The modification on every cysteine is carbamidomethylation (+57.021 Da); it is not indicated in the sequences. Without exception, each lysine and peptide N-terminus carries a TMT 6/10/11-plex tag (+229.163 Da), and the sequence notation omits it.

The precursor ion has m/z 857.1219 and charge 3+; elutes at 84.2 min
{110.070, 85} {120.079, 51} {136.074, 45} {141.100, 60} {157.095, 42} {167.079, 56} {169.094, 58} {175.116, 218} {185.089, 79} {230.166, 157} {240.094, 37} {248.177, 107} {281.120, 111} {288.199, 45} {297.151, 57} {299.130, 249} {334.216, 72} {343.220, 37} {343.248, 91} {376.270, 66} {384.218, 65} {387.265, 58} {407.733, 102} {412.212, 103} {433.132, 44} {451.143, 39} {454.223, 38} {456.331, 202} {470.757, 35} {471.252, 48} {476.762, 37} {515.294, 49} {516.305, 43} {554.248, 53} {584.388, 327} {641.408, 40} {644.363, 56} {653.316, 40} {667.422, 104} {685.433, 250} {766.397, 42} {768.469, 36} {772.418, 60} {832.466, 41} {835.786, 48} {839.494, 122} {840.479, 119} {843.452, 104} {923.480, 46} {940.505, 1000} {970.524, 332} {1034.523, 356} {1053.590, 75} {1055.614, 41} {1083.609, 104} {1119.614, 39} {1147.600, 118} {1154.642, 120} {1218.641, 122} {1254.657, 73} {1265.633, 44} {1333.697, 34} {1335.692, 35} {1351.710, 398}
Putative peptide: LLQTM[Oxidation]SDLAPSNLPAQQEVLR (0.99)
Mods: oxidation on M5
Calculated monoisotopic mass: 2568.3784 Da
Error: -13.4 ppm
Matched intensity: 81%
Bonds covered: 18 of 20
From protein: Rho family-interacting cell polarization regulator 2 (Ripor2, Q80U16)
Protein positions: 934-954
Species: Mus musculus
Neutral mass: 2568.344 Da
Residues the ladder does not order: S6-D7, S11-N12
Assigned peaks:
m/z 175.116: y1
m/z 288.199: y2
m/z 387.265: y3
m/z 516.305: y4
m/z 644.363: y5
m/z 772.418: y6
m/z 843.452: y7
m/z 940.505: y8
m/z 470.757: y8++
m/z 1053.590: y9
m/z 1254.657: y11
m/z 1351.710: y12
m/z 343.248: b1
m/z 456.331: b2
m/z 584.388: b3
m/z 685.433: b4
m/z 832.466: b5
m/z 1034.523: b7
m/z 1147.600: b8
m/z 1218.641: b9
m/z 923.480: y8-NH3
m/z 1333.697: y12-H2O
m/z 667.422: b4-H2O
m/z 768.469: b5-CH4SO
m/z 970.524: b7-CH4SO
m/z 1083.609: b8-CH4SO
m/z 1154.642: b9-CH4SO
m/z 1119.614: a8
m/z 835.786: precursor-CH4SO+++
m/z 141.100: internal-AP-CO
m/z 157.095: internal-PS-CO
m/z 167.079: internal-PS-H2O
m/z 169.094: internal-AP
m/z 185.089: internal-PS
m/z 281.120: internal-PSN-H2O
m/z 297.151: internal-PAQ
m/z 299.130: internal-PSN
m/z 412.212: internal-PSNL
m/z 451.143: internal-TM[Oxidation]SD
m/z 554.248: internal-PAQQE
m/z 653.316: internal-PAQQEV
m/z 230.166: intact tag

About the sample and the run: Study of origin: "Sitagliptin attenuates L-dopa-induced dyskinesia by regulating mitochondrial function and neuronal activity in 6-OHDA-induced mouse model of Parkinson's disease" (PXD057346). This one is from Mus musculus. Protease: trypsin. The spectra come from Orbitrap Exploris 240, and fragmentation was by HCD.